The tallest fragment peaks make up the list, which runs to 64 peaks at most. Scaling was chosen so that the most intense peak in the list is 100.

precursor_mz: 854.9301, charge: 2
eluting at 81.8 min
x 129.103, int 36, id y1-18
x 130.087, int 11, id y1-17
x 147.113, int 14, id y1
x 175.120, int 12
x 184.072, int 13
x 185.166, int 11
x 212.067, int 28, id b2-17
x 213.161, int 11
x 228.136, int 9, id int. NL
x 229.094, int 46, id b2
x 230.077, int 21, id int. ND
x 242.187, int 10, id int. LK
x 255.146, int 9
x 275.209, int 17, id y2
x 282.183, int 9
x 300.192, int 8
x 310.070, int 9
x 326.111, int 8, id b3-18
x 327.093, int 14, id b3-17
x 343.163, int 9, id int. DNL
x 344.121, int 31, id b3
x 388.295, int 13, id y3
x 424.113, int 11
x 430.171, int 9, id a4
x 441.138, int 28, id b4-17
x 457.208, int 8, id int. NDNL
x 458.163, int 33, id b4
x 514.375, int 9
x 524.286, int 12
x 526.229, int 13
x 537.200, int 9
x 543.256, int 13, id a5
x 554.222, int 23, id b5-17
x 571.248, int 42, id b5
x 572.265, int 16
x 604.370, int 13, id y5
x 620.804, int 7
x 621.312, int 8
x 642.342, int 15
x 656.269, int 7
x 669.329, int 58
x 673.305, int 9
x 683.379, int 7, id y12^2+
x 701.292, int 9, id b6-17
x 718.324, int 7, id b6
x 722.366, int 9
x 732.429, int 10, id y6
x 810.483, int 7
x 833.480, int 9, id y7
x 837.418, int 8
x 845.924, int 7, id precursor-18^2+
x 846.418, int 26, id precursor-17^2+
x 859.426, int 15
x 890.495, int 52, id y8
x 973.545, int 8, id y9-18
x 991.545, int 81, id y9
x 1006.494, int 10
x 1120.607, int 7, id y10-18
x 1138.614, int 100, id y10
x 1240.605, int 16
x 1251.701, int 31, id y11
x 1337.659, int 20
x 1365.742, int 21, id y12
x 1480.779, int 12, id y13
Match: NNDNLFTGTQSELKK (near certain)
Mods: none | Formula: C72H117N21O27 | Error: +1.7 ppm | Share of listed intensity explained: 71% | Source protein: Synaptonemal complex protein 3 (Sycp3, P70281) | Location: 210-224 | Organism: Mus musculus | Observed mass: 1707.846 Da | Order not fixed by the main ion series: S11-E12
Likely interfering peptide: VLSAPPHFHFGQTNR [z=2] - 175.120 [y1] | 213.161 [b2] | 300.192 [b3] | 722.366 [y6] | 859.426 [y7] | 1006.494 [y8] | 1240.605 [y10] | 1337.659 [y11]

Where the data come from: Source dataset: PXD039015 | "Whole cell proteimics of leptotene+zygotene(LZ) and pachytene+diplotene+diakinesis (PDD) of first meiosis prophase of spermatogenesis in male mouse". In terms of species, the sample is from Mus musculus. The digestion used trypsin. Acquired on Q Exactive Plus with HCD.